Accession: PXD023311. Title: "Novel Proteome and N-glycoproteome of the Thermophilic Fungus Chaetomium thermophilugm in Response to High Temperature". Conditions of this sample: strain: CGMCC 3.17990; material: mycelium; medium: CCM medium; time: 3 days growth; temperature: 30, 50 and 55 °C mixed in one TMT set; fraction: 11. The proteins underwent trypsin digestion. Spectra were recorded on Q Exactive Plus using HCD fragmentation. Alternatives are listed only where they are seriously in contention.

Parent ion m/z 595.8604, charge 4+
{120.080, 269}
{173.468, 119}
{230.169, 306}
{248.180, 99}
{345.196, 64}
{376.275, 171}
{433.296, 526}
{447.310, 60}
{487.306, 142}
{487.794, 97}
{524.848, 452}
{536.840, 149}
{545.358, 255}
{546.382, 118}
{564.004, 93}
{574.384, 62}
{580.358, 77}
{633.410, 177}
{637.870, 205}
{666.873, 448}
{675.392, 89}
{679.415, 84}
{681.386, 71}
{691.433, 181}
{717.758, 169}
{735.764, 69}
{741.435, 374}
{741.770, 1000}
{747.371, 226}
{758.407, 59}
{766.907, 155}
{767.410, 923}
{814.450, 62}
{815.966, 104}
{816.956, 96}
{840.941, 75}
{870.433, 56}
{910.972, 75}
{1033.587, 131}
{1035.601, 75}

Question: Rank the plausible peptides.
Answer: [+229.1629]-DSISDK[+229.1629]LDK[+229.1629]PFAK[+229.1629] (secure)

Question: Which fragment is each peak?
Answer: 120.08 (Imm-F), 230.17 (whole tag), 345.20 (b1), 376.28 (y1), 447.31 (y2), 524.85 (y5 2+), 545.36 (y8 3+), 564.00 (b9 3+), 666.87 (b8 2+), 679.42 (y12 3+), 691.43 (y4), 747.37 (b5)

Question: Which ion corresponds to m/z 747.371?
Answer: The peak at m/z 747.371 is b5: the first 5 residues (DSISD), charge 1+.

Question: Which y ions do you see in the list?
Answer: y1, y2, y4, y5, y8 and y12.

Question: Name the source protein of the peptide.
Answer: Probable 26S proteasome regulatory subunit p27 (CTHT_0053980, G0SBL2, Chaetomium thermophilum), residues 139 to 151.

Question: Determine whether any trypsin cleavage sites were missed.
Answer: Yes: after K6 (1 in all).